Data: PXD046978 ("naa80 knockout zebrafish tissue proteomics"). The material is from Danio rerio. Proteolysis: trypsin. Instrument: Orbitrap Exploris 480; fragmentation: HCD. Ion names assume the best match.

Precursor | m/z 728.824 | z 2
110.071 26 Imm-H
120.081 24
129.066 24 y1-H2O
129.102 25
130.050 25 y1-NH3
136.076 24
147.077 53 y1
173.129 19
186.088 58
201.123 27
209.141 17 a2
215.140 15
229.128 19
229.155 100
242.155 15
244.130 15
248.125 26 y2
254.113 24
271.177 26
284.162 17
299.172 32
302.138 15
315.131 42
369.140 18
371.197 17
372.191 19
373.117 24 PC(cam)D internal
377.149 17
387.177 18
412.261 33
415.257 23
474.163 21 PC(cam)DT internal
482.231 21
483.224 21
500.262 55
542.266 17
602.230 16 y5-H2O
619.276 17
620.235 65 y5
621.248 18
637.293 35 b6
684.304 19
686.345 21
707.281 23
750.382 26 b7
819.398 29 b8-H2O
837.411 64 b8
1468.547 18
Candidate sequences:
1. HVDIGDLSPC(cam)DTQ, 90%
Modifications: carbamidomethylation on C10 | Molecular formula: C59H93N17O24S | Backbone bonds with an ion: 5 of 12 | Source protein: malate synthase (ugl, A0A0R4IAX5) | Location: 92-104 | Neutral mass: 1455.633 Da | Specificity: one end was not made by the enzyme